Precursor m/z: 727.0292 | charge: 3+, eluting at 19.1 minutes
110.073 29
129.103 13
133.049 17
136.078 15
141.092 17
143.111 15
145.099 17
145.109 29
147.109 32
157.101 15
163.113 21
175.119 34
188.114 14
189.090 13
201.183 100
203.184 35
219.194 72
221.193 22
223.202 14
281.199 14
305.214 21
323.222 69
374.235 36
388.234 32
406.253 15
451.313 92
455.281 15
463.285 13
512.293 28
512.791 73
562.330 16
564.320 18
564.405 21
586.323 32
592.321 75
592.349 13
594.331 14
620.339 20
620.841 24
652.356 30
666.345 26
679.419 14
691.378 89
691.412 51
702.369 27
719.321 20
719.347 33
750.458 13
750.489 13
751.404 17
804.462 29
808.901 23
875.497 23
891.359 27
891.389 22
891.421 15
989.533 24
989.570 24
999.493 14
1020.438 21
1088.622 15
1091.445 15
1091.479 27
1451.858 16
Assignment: (itraq8)-TGEVIANVAEGDSEDVNR
Estimated confidence: secure, 99%
Modified residues: an iTRAQ 8-plex tag on the N-terminus; Chemical formula: C82[13C]7H147N26[15N]O36; Mass error: -2.3 ppm; Backbone bonds with an ion: 12 of 17; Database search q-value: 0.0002; Protein match: aldehyde dehydrogenase (NAD(+)) (Ahy_A05g022516, A0A445D0R5)
Annotation: y1 at 175.119; intact tag at 305.214; y3 at 388.234; b1 at 406.253; b2 at 463.285; a3 at 564.320; b3 at 592.321; y6 at 719.321; b5 at 804.462; b6 at 875.497; y8 at 891.389; b7 at 989.570; y9 at 1020.438; b8 at 1088.622; y10 at 1091.445

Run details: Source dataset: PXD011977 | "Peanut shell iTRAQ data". The origin of the sample is Arachis hypogaea. Proteomic identification and quantitation of peanut shells under different treatment conditions. Samples were iTRAQ-labelled, pooled into two multiplexed sets, and each set was separated into high-pH reversed-phase fractions analysed by LC-MS/MS. Conditions of this sample: run type: fraction series; material: shell; extract: high-pH reversed-phase peptide fraction; itraq channels: mixed treatment conditions. Digestion was done with trypsin. The instrument in this experiment was TripleTOF 5600.